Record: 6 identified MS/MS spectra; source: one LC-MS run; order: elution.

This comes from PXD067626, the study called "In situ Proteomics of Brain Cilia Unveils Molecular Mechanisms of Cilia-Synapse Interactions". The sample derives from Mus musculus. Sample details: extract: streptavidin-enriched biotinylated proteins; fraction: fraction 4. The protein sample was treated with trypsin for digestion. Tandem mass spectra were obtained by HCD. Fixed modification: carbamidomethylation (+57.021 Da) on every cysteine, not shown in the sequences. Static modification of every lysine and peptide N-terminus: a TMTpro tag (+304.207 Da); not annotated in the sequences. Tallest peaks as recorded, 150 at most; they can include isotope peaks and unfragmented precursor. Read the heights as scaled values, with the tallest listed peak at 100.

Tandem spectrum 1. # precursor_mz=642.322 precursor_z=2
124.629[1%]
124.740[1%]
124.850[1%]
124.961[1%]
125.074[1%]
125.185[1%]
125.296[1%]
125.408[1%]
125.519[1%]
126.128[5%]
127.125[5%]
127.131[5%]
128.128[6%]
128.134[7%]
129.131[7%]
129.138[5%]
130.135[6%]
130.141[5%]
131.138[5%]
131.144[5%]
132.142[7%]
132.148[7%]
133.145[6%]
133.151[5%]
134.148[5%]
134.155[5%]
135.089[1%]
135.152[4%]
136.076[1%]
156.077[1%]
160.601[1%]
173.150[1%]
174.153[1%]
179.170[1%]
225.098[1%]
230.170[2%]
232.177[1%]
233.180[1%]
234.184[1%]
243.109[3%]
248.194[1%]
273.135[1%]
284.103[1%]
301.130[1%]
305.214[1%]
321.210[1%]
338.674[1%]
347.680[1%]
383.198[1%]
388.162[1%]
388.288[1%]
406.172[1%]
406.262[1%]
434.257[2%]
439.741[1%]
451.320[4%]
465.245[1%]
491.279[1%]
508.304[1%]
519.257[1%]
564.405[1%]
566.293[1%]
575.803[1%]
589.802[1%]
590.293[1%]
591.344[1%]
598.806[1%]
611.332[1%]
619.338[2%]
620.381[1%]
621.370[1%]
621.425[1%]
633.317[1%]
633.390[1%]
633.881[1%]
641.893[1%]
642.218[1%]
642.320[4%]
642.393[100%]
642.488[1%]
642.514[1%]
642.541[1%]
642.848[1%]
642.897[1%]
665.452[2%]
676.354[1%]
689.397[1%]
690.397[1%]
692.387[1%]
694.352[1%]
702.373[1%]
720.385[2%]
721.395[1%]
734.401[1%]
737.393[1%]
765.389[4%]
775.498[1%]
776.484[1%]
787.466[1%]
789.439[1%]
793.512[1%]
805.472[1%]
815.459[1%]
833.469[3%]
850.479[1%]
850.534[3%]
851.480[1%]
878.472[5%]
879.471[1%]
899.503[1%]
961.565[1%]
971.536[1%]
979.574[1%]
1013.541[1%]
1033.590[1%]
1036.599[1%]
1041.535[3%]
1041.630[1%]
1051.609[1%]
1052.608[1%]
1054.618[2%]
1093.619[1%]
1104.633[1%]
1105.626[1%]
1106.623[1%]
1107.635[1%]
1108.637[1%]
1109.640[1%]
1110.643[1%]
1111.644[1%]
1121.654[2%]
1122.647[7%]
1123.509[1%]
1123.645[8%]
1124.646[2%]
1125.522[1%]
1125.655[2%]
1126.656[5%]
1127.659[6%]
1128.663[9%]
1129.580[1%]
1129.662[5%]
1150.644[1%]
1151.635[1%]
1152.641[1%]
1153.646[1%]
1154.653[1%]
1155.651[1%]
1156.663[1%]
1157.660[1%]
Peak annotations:
reporter ion: 126.128
reporter ion: 127.125
reporter ion: 127.131
reporter ion: 128.128
reporter ion: 128.134
reporter ion: 129.131
reporter ion: 129.138
reporter ion: 130.135
reporter ion: 130.141
reporter ion: 131.138
reporter ion: 131.144
reporter ion: 132.142
reporter ion: 132.148
reporter ion: 133.145
reporter ion: 133.151
reporter ion: 134.148
reporter ion: 134.155
reporter ion: 135.152
Imm-Y: 136.076
y2-H2O: 225.098
y2: 243.109
intact tag: 305.214
y3-H2O: 388.162
y3: 406.172
b1: 465.245
y4: 519.257
b2: 566.293
b7++: 589.802
y5: 590.293
prec-H2O++: 633.317
prec++: 642.320
b3: 694.352
a4: 737.393
b4: 765.389
a5: 850.479
b5: 878.472
b5 iso1: 879.471
a6: 1013.541
b6: 1041.535
Proposed peptide: CTQALYHS (99%)
Calculated monoisotopic mass: 1282.6301 Da | Protein match: Tyrosine--tRNA ligase, mitochondrial (Yars2, Q8BYL4) | Organism: Mus musculus

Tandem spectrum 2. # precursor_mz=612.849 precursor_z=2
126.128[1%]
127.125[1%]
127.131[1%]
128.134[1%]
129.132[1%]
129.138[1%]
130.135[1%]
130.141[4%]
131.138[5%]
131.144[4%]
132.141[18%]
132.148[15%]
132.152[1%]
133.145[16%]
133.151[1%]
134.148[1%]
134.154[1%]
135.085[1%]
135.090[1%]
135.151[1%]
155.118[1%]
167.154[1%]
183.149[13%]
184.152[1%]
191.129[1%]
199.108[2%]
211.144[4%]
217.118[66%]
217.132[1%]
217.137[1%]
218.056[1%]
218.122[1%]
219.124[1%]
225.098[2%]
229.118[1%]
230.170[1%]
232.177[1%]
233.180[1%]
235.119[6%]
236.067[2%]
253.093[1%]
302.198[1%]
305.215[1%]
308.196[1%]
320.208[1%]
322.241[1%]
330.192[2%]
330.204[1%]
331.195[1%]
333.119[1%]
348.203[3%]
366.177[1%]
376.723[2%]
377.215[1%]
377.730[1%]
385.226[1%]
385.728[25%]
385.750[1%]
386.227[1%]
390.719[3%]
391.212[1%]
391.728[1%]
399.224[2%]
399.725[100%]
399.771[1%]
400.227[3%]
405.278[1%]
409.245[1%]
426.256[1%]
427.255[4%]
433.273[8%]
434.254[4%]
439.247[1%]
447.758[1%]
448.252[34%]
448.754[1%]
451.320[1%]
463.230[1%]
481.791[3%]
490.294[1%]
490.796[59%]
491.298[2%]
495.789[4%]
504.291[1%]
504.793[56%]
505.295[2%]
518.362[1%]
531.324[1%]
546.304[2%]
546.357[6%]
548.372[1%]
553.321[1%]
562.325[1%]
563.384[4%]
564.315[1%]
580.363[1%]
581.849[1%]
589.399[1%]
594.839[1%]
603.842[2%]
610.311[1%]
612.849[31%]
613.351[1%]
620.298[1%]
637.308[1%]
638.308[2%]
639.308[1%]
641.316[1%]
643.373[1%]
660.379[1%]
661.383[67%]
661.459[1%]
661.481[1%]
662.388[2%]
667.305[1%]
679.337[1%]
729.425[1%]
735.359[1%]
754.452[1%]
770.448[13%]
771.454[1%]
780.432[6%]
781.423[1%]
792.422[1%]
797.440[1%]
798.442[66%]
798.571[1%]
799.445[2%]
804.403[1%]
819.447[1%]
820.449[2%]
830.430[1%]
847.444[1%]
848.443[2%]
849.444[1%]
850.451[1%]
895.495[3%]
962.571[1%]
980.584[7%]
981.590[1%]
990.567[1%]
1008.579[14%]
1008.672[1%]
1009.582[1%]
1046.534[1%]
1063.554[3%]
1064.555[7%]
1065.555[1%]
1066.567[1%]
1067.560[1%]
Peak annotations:
reporter ion: 126.128
reporter ion: 127.125
reporter ion: 127.131
reporter ion: 128.134
reporter ion: 129.132
reporter ion: 129.138
reporter ion: 130.135
reporter ion: 130.141
reporter ion: 131.138
reporter ion: 131.144
reporter ion: 132.141
reporter ion: 132.148
reporter ion: 132.152
reporter ion: 133.145
reporter ion: 133.151
reporter ion: 134.148
reporter ion: 134.154
reporter ion: 135.151
internal PL-CO: 183.149
internal PL-CO iso1: 184.152
y2-H2O: 199.108
internal PL: 211.144
y2: 217.118
internal DH-CO: 225.098
internal LD: 229.118
internal HP: 235.119
internal DH: 253.093
intact tag: 305.215
internal PLP: 308.196
y3: 330.204
internal HPL: 348.203
internal LDH: 366.177
b4-H2O++: 390.719
b4-NH3++: 391.212
b4++: 399.725
b4++ iso1: 400.227
a1: 405.278
y4-H2O: 409.245
y4: 427.255
b1: 433.273
b5-H2O++: 439.247
b5++: 448.252
b5++ iso1: 448.754
internal LDHP: 463.230
b6-H2O++: 495.789
b6++: 504.793
b6++ iso1: 505.295
a2: 518.362
y5-H2O: 546.304
b2: 546.357
b7++: 553.321
y5: 564.315
prec-H2O++: 603.842
prec++: 612.849
prec++ iso1: 613.351
b3-H2O: 643.373
b3: 661.383
b3 iso1: 662.388
y6: 679.337
a4: 770.448
a4 iso1: 771.454
b4-H2O: 780.432
b4-NH3: 781.423
y7: 792.422
b4: 798.442
b4 iso1: 799.445
b5: 895.495
a6: 980.584
a6 iso1: 981.590
b6-H2O: 990.567
b6: 1008.579
b6 iso1: 1009.582
Proposed peptide: QLDHPLPT (99%)
Calculated monoisotopic mass: 1223.6835 Da | Protein match: Serine/threonine-protein kinase mTOR (Mtor, Q9JLN9) | Organism: Mus musculus

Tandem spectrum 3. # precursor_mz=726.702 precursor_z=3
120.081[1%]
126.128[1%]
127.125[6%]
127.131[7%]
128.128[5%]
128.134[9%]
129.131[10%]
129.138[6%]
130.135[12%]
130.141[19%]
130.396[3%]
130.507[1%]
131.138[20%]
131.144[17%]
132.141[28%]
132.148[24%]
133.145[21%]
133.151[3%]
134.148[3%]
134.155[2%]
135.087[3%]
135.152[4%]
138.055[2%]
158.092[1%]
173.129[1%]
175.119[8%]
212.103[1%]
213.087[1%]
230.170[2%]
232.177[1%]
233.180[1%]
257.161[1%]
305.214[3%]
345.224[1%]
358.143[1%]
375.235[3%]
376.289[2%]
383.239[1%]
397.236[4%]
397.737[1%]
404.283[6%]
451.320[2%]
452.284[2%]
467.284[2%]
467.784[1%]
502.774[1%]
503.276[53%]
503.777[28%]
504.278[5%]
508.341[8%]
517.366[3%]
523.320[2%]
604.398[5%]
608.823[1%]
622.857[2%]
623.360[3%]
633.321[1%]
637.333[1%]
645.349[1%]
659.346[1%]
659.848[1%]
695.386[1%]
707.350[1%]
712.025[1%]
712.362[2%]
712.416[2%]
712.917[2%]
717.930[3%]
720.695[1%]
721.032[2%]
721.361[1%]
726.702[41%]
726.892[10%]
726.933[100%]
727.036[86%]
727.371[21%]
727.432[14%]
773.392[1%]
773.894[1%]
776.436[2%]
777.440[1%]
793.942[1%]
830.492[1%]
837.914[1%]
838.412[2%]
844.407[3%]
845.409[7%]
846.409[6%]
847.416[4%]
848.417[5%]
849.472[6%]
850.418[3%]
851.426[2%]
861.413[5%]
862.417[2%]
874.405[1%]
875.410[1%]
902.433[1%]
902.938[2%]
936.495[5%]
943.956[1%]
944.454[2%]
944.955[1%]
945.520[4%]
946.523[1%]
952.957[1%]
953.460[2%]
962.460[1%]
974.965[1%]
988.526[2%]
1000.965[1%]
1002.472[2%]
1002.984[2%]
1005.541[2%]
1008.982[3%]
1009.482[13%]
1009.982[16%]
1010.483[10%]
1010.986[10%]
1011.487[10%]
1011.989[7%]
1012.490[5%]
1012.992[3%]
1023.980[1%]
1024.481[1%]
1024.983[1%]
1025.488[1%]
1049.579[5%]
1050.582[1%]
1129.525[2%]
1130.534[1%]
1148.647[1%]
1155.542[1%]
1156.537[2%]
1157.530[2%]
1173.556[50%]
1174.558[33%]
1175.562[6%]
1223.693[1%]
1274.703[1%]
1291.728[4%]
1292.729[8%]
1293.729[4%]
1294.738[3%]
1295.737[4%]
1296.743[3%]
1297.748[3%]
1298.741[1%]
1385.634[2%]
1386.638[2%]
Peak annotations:
Imm-F: 120.081
reporter ion: 126.128
reporter ion: 127.125
reporter ion: 127.131
reporter ion: 128.128
reporter ion: 128.134
reporter ion: 129.131
reporter ion: 129.138
reporter ion: 130.135
reporter ion: 130.141
reporter ion: 131.138
reporter ion: 131.144
reporter ion: 132.141
reporter ion: 132.148
reporter ion: 133.145
reporter ion: 133.151
reporter ion: 134.148
reporter ion: 134.155
reporter ion: 135.152
y1-NH3: 158.092
y1: 175.119
internal PN: 212.103
internal PD: 213.087
y2-NH3: 257.161
intact tag: 305.214
internal PME: 358.143
y3: 375.235
b4++: 397.236
b4++ iso1: 397.737
b1: 452.284
b6++: 503.276
b6++ iso1: 503.777
b6++ iso2: 504.278
b2: 523.320
b8++: 608.823
y5: 633.321
b9++: 659.346
b9++ iso1: 659.848
prec-H2O+++: 720.695
prec-NH3+++: 721.032
prec-NH3+++ iso1: 721.361
prec+++: 726.702
prec+++ iso1: 727.036
prec+++ iso2: 727.371
b11++: 773.392
b11++ iso1: 773.894
b4-NH3: 776.436
b4-NH3 iso1: 777.440
b12++: 837.914
b12++ iso1: 838.412
y7: 861.413
y7 iso1: 862.417
b13++: 902.433
b13++ iso1: 902.938
b14-H2O++: 943.956
y8-H2O: 944.454
b14++: 952.957
b14++ iso1: 953.460
y8: 962.460
b6: 1005.541
y10-H2O: 1155.542
y10-NH3: 1156.537
y10: 1173.556
y10 iso1: 1174.558
y10 iso2: 1175.562
y12: 1385.634
y12 iso1: 1386.638
Proposed peptide: FANRPDPNTPMEETVR (99%)
Calculated monoisotopic mass: 2177.0860 Da | Protein match: Voltage-gated potassium channel subunit beta-2 (Kcnab2, P62482) | Organism: Mus musculus

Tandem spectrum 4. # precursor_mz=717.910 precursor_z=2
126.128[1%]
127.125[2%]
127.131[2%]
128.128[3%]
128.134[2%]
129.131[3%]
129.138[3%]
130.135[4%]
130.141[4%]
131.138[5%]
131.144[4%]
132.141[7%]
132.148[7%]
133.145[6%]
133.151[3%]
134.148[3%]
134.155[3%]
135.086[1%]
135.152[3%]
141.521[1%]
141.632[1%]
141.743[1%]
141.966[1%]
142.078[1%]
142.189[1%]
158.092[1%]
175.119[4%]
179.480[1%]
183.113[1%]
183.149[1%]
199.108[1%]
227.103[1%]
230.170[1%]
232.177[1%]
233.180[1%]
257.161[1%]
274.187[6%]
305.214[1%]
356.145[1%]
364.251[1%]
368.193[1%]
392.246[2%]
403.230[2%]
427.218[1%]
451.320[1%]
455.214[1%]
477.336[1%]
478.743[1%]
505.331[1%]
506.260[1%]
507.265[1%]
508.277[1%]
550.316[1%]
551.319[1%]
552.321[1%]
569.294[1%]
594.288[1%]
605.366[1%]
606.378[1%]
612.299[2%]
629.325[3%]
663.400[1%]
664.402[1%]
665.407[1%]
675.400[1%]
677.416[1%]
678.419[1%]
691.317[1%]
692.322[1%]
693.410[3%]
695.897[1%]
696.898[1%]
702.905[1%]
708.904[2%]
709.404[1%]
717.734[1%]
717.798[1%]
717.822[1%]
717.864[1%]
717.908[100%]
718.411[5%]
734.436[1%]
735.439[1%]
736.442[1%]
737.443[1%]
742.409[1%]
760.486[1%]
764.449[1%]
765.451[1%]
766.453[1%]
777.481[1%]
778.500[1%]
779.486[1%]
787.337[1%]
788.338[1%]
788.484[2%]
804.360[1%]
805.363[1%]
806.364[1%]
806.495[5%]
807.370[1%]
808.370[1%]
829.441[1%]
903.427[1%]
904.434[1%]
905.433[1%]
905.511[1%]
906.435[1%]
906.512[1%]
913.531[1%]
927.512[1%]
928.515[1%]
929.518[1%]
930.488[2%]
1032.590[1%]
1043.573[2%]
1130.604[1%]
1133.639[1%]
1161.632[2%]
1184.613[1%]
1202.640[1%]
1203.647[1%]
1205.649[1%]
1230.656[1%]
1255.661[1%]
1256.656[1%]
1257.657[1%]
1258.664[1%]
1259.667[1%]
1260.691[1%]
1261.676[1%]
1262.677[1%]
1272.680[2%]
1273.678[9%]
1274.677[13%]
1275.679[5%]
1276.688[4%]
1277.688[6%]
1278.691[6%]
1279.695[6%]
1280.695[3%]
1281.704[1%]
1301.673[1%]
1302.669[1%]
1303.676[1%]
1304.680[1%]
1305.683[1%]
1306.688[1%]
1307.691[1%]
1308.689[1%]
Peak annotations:
reporter ion: 126.128
reporter ion: 127.125
reporter ion: 127.131
reporter ion: 128.128
reporter ion: 128.134
reporter ion: 129.131
reporter ion: 129.138
reporter ion: 130.135
reporter ion: 130.141
reporter ion: 131.138
reporter ion: 131.144
reporter ion: 132.141
reporter ion: 132.148
reporter ion: 133.145
reporter ion: 133.151
reporter ion: 134.148
reporter ion: 134.155
reporter ion: 135.152
y1-NH3: 158.092
y1: 175.119
y2-NH3: 257.161
y2: 274.187
intact tag: 305.214
internal PEE: 356.145
a1: 364.251
b1: 392.246
y3: 403.230
internal SIPE: 427.218
internal PEEV: 455.214
a2: 477.336
b2: 505.331
b3: 606.378
y5-NH3: 612.299
y5: 629.325
b4-H2O: 675.400
b4: 693.410
prec-H2O++: 708.904
prec-H2O++ iso1: 709.404
prec++: 717.908
prec++ iso1: 718.411
y6: 742.409
a5: 778.500
b5-H2O: 788.484
b5: 806.495
y7: 829.441
y8: 930.488
b7: 1032.590
y9: 1043.573
a8: 1133.639
b8: 1161.632
b9: 1260.691
Proposed peptide: SLTSIPEEVR (99%)
Calculated monoisotopic mass: 1433.8050 Da | Protein match: SCY1-like protein 2 (Scyl2, Q8CFE4) | Organism: Mus musculus

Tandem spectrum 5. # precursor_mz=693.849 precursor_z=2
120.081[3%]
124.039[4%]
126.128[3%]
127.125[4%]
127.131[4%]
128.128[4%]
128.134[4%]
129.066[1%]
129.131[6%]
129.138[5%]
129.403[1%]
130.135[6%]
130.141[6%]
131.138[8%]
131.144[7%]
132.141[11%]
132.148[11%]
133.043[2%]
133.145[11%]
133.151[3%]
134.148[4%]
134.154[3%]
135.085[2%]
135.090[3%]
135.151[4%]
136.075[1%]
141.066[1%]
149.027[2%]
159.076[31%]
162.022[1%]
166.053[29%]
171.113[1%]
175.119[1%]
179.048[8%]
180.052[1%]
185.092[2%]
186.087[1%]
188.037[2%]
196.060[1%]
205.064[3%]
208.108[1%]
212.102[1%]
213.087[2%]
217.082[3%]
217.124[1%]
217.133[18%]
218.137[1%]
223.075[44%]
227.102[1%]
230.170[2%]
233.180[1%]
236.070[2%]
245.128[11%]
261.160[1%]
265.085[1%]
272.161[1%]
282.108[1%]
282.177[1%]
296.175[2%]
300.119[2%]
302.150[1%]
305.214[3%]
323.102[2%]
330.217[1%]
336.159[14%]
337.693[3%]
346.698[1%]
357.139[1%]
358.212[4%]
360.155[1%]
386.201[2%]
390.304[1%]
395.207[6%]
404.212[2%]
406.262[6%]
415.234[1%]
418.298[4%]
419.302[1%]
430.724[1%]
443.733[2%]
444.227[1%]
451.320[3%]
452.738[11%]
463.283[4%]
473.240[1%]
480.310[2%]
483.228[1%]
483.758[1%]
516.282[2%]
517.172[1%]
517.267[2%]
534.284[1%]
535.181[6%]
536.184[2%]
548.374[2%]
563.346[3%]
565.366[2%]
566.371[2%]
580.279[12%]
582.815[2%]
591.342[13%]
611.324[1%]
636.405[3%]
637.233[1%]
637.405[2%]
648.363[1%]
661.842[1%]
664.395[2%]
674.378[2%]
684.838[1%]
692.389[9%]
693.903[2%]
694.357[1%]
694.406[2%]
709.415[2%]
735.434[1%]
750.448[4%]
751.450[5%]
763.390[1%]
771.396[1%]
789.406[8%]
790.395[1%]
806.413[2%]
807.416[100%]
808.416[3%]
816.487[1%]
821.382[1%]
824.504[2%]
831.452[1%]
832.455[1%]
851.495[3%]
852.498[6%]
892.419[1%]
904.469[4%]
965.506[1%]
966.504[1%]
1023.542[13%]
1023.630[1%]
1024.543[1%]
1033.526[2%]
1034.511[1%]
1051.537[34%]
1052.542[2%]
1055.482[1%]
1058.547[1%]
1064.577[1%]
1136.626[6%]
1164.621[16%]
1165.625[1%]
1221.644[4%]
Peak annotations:
Imm-F: 120.081
reporter ion: 126.128
reporter ion: 127.125
reporter ion: 127.131
reporter ion: 128.128
reporter ion: 128.134
reporter ion: 129.131
reporter ion: 129.138
reporter ion: 130.135
reporter ion: 130.141
reporter ion: 131.138
reporter ion: 131.144
reporter ion: 132.141
reporter ion: 132.148
reporter ion: 133.145
reporter ion: 133.151
reporter ion: 134.148
reporter ion: 134.154
reporter ion: 135.151
y2-CH4SO: 159.076
y1: 166.053
internal LG: 171.113
internal DP-CO: 185.092
internal GQ: 186.087
y2-H2O: 205.064
internal DP: 213.087
internal TD: 217.082
internal PF-CO: 217.133
internal PF-CO iso1: 218.137
y2: 223.075
internal PF: 245.128
internal FL: 261.160
y3-CH4SO: 272.161
intact tag: 305.214
y3: 336.159
internal PFL: 358.212
internal DPF: 360.155
b1: 406.262
internal PFLG: 415.234
b2: 463.283
internal DPFL: 473.240
y4: 483.228
y5-CH4SO: 516.282
a3: 563.346
y5: 580.279
b3: 591.342
b4-H2O: 674.378
prec-H2O++: 684.838
b5-H2O: 789.406
b5-NH3: 790.395
b5: 807.416
b5 iso1: 808.416
b6: 904.469
a7: 1023.542
a7 iso1: 1024.543
b7-H2O: 1033.526
b7-NH3: 1034.511
b7: 1051.537
b7 iso1: 1052.542
a8: 1136.626
b8: 1164.621
b8 iso1: 1165.625
b9: 1221.644
Proposed peptide: TGQTDPFLGM(ox) (99%)
Calculated monoisotopic mass: 1385.6822 Da | Protein match: NAD-dependent protein deacetylase sirtuin-2 (Sirt2, Q8VDQ8) | Organism: Mus musculus

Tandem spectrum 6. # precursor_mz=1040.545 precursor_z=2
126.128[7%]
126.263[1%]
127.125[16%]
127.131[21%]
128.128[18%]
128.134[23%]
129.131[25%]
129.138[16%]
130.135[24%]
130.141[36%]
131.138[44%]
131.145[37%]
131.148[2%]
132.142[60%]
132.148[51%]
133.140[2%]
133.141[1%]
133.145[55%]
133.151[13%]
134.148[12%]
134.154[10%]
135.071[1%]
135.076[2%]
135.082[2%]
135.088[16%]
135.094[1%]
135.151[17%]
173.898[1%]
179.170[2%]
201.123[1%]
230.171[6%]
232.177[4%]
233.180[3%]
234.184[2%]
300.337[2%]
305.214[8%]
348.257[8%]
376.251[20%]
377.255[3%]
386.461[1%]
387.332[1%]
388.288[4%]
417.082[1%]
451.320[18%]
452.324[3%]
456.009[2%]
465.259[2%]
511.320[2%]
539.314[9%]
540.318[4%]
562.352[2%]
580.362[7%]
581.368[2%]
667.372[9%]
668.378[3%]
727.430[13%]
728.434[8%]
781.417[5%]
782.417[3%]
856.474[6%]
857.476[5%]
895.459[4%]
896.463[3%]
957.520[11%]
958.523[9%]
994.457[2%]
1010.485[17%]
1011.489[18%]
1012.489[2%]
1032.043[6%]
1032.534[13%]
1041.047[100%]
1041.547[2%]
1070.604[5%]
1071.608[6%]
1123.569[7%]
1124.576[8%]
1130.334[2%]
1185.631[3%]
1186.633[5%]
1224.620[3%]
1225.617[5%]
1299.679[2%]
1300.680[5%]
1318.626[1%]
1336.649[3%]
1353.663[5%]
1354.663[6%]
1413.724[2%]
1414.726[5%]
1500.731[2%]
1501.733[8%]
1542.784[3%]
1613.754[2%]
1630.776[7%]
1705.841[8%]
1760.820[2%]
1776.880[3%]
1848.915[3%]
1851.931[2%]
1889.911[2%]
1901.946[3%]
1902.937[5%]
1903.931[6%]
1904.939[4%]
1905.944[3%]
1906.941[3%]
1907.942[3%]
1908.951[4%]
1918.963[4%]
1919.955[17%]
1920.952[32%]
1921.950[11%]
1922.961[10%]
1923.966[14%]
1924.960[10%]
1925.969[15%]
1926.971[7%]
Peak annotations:
reporter ion: 126.128
reporter ion: 127.125
reporter ion: 127.131
reporter ion: 128.128
reporter ion: 128.134
reporter ion: 129.131
reporter ion: 129.138
reporter ion: 130.135
reporter ion: 130.141
reporter ion: 131.138
reporter ion: 131.145
reporter ion: 131.148
reporter ion: 132.142
reporter ion: 132.148
reporter ion: 133.140
reporter ion: 133.141
reporter ion: 133.145
reporter ion: 133.151
reporter ion: 134.148
reporter ion: 134.154
reporter ion: 135.151
intact tag: 305.214
a1: 348.257
b1: 376.251
b1 iso1: 377.255
y1: 451.320
y1 iso1: 452.324
a2: 511.320
b2: 539.314
b2 iso1: 540.318
y2-H2O: 562.352
y2: 580.362
y2 iso1: 581.368
b3: 667.372
b3 iso1: 668.378
y3: 727.430
y3 iso1: 728.434
b4: 781.417
b4 iso1: 782.417
y4: 856.474
y4 iso1: 857.476
b5: 895.459
b5 iso1: 896.463
y5: 957.520
y5 iso1: 958.523
b6: 1010.485
b6 iso1: 1011.489
b6 iso2: 1012.489
y6: 1070.604
y6 iso1: 1071.608
b7: 1123.569
b7 iso1: 1124.576
y7: 1185.631
b8: 1224.620
b8 iso1: 1225.617
y8: 1299.679
b9: 1353.663
b9 iso1: 1354.663
y9: 1413.724
b10: 1500.731
Proposed peptide: AYQNNDITEFEK (99%)
Calculated monoisotopic mass: 2079.0770 Da | Protein match: COP9 signalosome complex subunit 2 (Cops2, P61202) | Organism: Mus musculus